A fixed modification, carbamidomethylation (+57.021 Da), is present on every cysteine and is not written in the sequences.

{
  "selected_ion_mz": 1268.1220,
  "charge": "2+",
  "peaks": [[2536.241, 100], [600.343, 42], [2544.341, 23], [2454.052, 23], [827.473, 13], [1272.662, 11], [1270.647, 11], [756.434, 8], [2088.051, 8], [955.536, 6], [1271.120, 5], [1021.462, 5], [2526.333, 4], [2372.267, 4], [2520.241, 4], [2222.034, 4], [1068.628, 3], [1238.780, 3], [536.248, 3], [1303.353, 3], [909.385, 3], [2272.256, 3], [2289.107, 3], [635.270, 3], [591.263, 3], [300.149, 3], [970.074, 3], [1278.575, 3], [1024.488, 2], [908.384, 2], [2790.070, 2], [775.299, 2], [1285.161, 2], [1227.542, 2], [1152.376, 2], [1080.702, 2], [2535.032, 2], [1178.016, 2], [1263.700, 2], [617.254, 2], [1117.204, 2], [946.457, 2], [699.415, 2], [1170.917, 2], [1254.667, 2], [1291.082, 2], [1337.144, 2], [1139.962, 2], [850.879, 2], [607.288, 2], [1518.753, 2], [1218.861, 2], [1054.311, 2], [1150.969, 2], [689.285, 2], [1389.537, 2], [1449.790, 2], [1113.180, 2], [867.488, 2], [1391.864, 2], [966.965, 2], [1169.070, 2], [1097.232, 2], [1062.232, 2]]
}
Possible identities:
* VFSNGEGTDINFWIQAGVPGASLR (0.90)
Monoisotopic mass: 2534.2554 Da; Precursor error: -10.2 ppm; Bonds covered: 8 of 23; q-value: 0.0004; Source protein: Carboxypeptidase Q (Cpq, Q9WVJ3); Location: 398-421; Protein's organism: Mus musculus
Explained peaks:
ion	m/z
y6	600.343
b6-NH3	617.254
y7	699.415
y8	756.434
y9	827.473
y10	955.536
y11	1068.628
y20	2088.051
y22	2289.107

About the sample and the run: The sample material stems from Mus musculus. Peptides were generated by digestion with trypsin. These spectra were measured on timsTOF Pro. The peak lists were processed by MaxQuant, which moves fragments of known charge to their 1+ m/z.